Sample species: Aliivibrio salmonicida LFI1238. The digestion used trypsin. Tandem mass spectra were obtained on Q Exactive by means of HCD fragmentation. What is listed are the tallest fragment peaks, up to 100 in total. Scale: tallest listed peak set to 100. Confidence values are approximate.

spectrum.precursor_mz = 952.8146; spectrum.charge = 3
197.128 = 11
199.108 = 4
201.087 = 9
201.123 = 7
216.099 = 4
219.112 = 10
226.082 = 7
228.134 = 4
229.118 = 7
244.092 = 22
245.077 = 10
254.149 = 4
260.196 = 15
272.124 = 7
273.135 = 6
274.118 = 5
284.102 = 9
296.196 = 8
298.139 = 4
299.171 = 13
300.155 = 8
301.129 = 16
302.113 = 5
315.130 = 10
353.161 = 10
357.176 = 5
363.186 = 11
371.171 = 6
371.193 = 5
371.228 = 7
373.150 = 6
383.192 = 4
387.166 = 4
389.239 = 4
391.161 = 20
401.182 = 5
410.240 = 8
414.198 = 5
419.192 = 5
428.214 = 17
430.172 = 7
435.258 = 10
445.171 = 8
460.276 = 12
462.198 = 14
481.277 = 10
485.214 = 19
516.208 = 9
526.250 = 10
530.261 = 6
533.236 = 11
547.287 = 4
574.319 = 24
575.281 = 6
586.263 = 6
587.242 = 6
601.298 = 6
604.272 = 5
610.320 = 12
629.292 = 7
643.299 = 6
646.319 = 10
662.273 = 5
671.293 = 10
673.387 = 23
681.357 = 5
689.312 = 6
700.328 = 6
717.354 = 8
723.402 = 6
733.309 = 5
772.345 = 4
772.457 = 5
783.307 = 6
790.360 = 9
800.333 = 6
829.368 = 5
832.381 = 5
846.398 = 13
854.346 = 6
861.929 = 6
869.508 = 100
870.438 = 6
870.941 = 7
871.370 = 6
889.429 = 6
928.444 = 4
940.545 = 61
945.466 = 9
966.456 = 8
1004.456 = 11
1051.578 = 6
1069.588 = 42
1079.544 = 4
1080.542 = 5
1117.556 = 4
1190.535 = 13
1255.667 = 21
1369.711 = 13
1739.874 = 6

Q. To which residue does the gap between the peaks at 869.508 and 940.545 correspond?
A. The gap comes to 71.037. The residue that fits is alanine (A), residue mass 71.037.

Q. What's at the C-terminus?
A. Lysine (K).

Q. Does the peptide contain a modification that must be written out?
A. No reportable modification.

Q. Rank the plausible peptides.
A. AINEFAAEVATPSWNWEAPVVNAELK
Conf.: 0.99

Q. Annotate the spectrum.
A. internal PV at 197.128, internal TP at 199.108, internal AE at 201.087, internal EV-CO at 201.123, internal NE-CO at 216.099, internal FA at 219.112, internal NE-H2O at 226.082, internal IN at 228.134, internal EV at 229.118, internal NE at 244.092, y2 at 260.196, internal AAE at 272.124, internal WN-CO at 273.135, internal SW at 274.118, internal PVV at 296.196, internal EAP at 298.139, b3 at 299.171, internal AEV at 300.155, internal WN at 301.129, internal NAE at 315.130, internal PSW-H2O at 353.161, internal INE at 357.176, internal PSW at 371.171, internal AAEV at 371.193, y3-H2O at 371.228, internal NEF-H2O at 373.150, internal WEA at 387.166, y3 at 389.239, internal NEF at 391.161, internal PVVN at 410.240, internal VNAE at 414.198, internal EFAA at 419.192, b4 at 428.214, internal NWE at 430.172, y8(2+) at 435.258, y4 at 460.276, internal NEFA at 462.198, internal PVVNA at 481.277, internal PSWN at 485.214, a5 at 547.287, y5 at 574.319, b5 at 575.281, internal PVVNAE at 610.320, b6-NH3 at 629.292, b6 at 646.319, internal PSWNW at 671.293, y6 at 673.387, b7-NH3 at 700.328, b7 at 717.354, y7 at 772.457, internal PSWNWE at 800.333, b8-NH3 at 829.368, b8 at 846.398, y15-NH3(2+) at 861.929, y8 at 869.508, y15(2+) at 870.438, y15(2+) isotope at 870.941, b9-NH3 at 928.444, y9 at 940.545, b9 at 945.466, y10-H2O at 1051.578, y10 at 1069.588, b11 at 1117.556, y11 at 1255.667, y12 at 1369.711, y15 at 1739.874

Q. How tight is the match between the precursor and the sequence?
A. The computed m/z is 952.8116; the error is therefore +3.1 ppm.

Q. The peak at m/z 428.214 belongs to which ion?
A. mz=428.214; ion=b4; description=the first 4 residues (AINE), charge 1+